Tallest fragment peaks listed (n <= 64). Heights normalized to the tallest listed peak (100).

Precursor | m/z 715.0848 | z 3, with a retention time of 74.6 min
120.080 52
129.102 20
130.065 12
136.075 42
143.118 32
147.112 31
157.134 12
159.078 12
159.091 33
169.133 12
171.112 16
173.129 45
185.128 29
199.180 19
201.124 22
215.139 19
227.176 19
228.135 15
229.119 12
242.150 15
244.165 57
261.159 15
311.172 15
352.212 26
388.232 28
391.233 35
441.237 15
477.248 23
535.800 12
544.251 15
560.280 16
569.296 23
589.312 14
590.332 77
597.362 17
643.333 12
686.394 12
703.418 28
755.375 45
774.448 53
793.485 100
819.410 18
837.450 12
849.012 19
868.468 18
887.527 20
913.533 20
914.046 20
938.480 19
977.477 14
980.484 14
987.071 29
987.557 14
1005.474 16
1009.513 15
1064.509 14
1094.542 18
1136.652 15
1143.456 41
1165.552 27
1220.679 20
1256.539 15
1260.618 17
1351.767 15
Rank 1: GIFEALR[Label:13C(6)15N(4)]PLETLPVEGLIR[Label:13C(6)15N(4)]
Match probability: 0.75
Runners-up: other (prob. 0.25)
Observed mass: 2142.233 Da
Assignments: {"793.485": "y7", "120.080": "imm F", "143.118": "a2", "987.071": "y17^2+", "185.128": "y1", "388.232": "y7-H2O^2+", "913.533": "y16^2+", "1220.679": "b11-NH3", "849.012": "y15^2+", "597.362": "y5", "171.112": "b2", "1136.652": "b10", "441.237": "internal-PLET"}

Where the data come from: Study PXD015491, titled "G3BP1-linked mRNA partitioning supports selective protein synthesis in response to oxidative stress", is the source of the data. The sample was taken from Homo sapiens. Sample details: strain: PC-3; material: cells; extract: streptavidin pull-down of APEX-biotinylated proteins; silac mix: light empty-vector APEX control and heavy APEX-G3BP1. The peptides come from proteins digested with trypsin. How were the spectra acquired? On Orbitrap Fusion Lumos, using HCD.